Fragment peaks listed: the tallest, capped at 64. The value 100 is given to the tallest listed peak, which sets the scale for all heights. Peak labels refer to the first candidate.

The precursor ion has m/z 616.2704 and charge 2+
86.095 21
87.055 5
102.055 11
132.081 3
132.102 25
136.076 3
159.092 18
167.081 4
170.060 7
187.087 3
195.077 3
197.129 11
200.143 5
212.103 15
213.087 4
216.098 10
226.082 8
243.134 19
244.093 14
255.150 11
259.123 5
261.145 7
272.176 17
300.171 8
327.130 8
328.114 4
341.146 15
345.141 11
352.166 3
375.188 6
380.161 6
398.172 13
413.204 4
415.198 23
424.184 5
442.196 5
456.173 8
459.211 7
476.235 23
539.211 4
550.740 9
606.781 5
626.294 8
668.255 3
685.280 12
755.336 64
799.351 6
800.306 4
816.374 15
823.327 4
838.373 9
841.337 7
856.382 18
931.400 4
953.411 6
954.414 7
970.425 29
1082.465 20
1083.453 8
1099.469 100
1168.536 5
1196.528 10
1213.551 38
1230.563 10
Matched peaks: b7+ at 841.34 | b8+ +L at 954.41 | b9+ +Q at 1082.47 | b7-H2O+ at 823.33 | imm. L/I at 86.10 | imm. Y at 136.08
Proposed sequence: QVYGYDDLQM (very low); alternatively ENPSKDQGWGGG (very low)
Precursor neutral mass: 1230.526 Da
Further peaks fit a co-eluting peptide: WLDPNETNEI (2+), giving y1+ at 132.10 | y2+ at 261.15 | b2+ at 300.17 | y3+ at 375.19 | b3+ at 415.20 | y4+ at 476.24 | b5+ at 626.29 | b6+ at 755.34 | y7+ at 816.37 | b7+ at 856.38 | y8+ at 931.40 | b8+ at 970.43 | b9+ at 1099.47

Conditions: The sample was sourced from Homo sapiens. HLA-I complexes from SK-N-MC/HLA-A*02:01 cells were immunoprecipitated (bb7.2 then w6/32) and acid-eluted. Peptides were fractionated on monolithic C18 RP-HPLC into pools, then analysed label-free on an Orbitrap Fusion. The workflow contained no protease digestion step. Instrument = Orbitrap Fusion.